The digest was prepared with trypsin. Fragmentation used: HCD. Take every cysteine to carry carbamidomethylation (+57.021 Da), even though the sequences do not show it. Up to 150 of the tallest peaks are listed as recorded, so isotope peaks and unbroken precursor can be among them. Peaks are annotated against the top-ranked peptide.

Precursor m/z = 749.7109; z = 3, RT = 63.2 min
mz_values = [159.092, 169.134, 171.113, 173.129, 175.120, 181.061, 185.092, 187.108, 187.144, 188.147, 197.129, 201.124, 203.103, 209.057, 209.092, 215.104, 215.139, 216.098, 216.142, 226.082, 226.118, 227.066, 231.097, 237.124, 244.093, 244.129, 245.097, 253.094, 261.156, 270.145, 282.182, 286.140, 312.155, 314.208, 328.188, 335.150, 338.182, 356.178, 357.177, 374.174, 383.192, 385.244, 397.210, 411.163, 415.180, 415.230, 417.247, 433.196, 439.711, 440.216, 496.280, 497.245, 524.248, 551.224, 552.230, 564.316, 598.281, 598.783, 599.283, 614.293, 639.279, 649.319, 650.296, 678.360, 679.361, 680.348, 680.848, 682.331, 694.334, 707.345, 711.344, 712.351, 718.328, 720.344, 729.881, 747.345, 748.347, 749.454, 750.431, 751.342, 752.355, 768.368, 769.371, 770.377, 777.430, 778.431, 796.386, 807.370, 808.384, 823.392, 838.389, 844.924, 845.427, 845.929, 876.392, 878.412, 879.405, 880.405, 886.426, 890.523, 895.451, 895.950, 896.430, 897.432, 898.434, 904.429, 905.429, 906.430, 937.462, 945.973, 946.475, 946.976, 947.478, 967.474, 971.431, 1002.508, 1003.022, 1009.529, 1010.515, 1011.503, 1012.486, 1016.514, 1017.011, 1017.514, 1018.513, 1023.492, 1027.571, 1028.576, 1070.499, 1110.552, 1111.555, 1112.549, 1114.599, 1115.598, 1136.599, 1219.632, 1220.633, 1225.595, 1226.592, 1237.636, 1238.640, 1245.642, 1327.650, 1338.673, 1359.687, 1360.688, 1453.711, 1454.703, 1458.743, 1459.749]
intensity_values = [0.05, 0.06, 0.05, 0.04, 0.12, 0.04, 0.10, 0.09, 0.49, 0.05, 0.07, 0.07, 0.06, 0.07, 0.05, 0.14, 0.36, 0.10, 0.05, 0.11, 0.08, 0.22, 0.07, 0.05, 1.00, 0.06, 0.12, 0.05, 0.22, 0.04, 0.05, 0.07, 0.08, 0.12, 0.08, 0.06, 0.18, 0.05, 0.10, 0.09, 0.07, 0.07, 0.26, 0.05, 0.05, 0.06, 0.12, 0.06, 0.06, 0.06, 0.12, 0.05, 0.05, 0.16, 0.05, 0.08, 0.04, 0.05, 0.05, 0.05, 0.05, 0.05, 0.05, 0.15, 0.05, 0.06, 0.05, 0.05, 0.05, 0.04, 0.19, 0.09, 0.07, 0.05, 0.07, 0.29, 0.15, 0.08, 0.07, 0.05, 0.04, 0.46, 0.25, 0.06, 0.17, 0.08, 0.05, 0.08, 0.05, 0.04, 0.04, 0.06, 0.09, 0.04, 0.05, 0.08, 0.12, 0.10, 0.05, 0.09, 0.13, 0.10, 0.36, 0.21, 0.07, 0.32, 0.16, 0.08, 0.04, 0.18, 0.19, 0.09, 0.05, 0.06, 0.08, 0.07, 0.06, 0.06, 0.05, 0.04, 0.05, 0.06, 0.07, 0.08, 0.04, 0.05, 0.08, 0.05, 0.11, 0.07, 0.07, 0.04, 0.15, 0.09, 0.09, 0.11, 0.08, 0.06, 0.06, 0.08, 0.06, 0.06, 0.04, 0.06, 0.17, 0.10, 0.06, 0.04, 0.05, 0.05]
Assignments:
mz,ion
216.098,a2
226.082,b2-H2O
227.066,b2-NH3
244.093,b2
244.129,y2-NH3
245.097,b2 isotope
261.156,y2
338.182,internal SHI
357.177,b3
417.247,y4
433.196,internal TTTE
440.216,b4-H2O
564.316,y5
678.360,y6
679.361,y6 isotope
680.348,y12++
680.848,y12++ isotope
729.881,y13++
777.430,y7
778.431,y7 isotope
844.924,y15++
845.427,y15++ isotope
845.929,y15++ 2nd isotope
895.451,y16++
895.950,y16++ isotope
937.462,y17-NH3++
945.973,y17++
946.475,y17++ isotope
946.976,y17++ 2nd isotope
947.478,y17++ 3rd isotope
1002.508,y18++
1027.571,y9
1028.576,y9 isotope
1114.599,y10
1115.598,y10 isotope
1245.642,y11
1359.687,y12
1360.688,y12 isotope
1458.743,y13
1459.749,y13 isotope
ID: DQITTTEVNMSHIVNFGVNK
P(correct): 0.99
Calculated mass: 2246.1001 Da
Precursor error: +4.8 ppm
Share of listed intensity explained: 33%
Bonds covered: 14 of 19
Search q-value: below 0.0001
Stretches of unproven order: D1-Q2, T6-E7, H12-I13, G17-V18, N19-K20